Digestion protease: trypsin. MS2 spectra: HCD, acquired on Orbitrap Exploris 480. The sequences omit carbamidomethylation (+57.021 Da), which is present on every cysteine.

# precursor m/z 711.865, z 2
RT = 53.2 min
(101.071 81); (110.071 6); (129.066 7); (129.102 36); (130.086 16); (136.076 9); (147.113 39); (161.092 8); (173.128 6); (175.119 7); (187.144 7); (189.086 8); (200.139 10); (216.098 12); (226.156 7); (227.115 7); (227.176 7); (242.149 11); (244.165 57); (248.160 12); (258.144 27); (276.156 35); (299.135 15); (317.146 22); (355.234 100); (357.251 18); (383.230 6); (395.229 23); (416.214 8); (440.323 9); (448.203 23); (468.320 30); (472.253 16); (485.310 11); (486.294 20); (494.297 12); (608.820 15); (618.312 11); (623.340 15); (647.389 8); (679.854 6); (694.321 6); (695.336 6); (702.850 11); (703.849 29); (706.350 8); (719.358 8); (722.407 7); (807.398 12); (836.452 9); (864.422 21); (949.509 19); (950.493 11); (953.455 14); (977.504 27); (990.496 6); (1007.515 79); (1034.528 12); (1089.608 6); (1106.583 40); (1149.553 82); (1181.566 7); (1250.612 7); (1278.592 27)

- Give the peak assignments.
  147.11 (y(1)) | 248.16 (y(2)) | 395.23 (y(3)) | 494.30 (y(4)) | 623.34 (y(5)) | 722.41 (y(6)) | 836.45 (y(7)) | 950.49 (y(8)) | 1007.52 (y(9)) | 1106.58 (y(10)) | 189.09 (b(2)) | 317.15 (b(3)) | 416.21 (b(4)) | 129.10 (y(1)-H2O) | 130.09 (y(1)-NH3) | 990.50 (y(9)-NH3) | 608.82 (y(11)-H2O 2+) | 299.14 (b(3)-H2O) | 161.09 (a(2)) | 101.07 (Imm-Q)

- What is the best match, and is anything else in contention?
  TSQVGNNVEVFTK (confidence 0.99)
Likely also present: SRLDSFTGIGDEK [z=2] - 276.16 (y(2)) | 448.20 (y(4)) | 472.25 (b(4)) | 618.31 (y(6)) | 706.35 (b(6)) | 719.36 (y(7)) | 807.40 (b(7)) | 864.42 (b(8)) | 953.46 (y(9)) | 977.50 (b(9)) | 1034.53 (b(10)) | 1149.55 (b(11)) | 1181.57 (y(11)) | 1278.59 (b(12))